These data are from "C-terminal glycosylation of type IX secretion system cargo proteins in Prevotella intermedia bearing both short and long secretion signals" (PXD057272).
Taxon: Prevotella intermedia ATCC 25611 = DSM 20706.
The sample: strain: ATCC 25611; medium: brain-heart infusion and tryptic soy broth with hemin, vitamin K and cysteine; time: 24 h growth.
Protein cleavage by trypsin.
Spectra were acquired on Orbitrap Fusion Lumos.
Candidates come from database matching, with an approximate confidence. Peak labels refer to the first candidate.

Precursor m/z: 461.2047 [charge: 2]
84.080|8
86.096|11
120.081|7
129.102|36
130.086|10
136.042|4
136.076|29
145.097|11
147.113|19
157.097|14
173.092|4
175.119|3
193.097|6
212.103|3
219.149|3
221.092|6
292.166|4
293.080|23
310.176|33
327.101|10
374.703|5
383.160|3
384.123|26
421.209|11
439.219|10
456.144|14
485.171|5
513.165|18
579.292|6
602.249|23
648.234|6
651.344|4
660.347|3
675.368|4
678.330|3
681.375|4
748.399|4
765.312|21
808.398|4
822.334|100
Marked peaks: 84.080 is Imm-K-NH3 | 129.102 is a_2 | 130.086 is y_1-NH3 | 136.076 is Imm-Y | 147.113 is y_1 | 157.097 is b_2 | 193.097 is internal GY-CO | 221.092 is internal GY | 292.166 is a_3 | 293.080 is internal M[+31.9898]E | 310.176 is y_2 | 327.101 is internal YM[+31.9898] | 383.160 is y_5++ | 384.123 is internal GYM[+31.9898] | 421.209 is y_3-H2O | 439.219 is y_3 | 456.144 is internal YM[+31.9898]E | 513.165 is internal GYM[+31.9898]E | 602.249 is y_4 | 765.312 is y_5 | 822.334 is y_6
Candidate peptides:
1) VGYM[+31.9898]EYK: 0.90
Modifications: dioxidation on M4
Elemental formula: C41H60N8O14S
Theoretical neutral mass: 920.3950 Da
Error: -0.1 ppm
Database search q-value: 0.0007
Precursor neutral mass: 920.395 Da
Stretches of unproven order: none